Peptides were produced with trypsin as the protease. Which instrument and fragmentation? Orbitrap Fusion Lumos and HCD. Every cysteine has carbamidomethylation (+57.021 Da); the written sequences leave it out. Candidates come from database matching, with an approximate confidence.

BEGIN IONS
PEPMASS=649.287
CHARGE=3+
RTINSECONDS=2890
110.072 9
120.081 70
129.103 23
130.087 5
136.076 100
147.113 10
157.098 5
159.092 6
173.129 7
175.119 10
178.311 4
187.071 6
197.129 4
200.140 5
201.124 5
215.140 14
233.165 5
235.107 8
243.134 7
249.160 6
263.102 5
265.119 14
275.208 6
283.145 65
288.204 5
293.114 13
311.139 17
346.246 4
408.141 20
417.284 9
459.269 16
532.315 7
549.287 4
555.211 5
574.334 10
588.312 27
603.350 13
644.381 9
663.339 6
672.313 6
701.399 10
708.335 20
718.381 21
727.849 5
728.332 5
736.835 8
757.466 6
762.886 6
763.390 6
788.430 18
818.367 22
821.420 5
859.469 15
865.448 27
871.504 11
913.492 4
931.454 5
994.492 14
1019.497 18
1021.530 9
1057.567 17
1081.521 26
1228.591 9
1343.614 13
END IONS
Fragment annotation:
y1 147.113
y2 275.208
y3 346.246
y4 417.284
y5 532.315
y6 603.350
y7 718.381
y8 865.448
y9 994.492
y10 1081.521
y11 1228.591
y12 1343.614
y12^2+ 672.313
y13^2+ 736.835
y14^2+ 818.367
b2 311.139
y1-H2O 129.103
y1-NH3 130.087
y13-NH3^2+ 728.332
a2 283.145
internal DA 187.071
internal AK 200.140
internal FS 235.107
internal DF 263.102
internal YE-CO 265.119
internal YE 293.114
internal YED 408.141
internal FYED 555.211
Imm-F 120.081
Imm-Y 136.076
Candidate: YFYEDFSEFDADAAKK, probability 99%
Chemical formula: C91H120N18O30 | Calculated monoisotopic mass: 1944.8418 Da | Stretches of unproven order: Y1-F2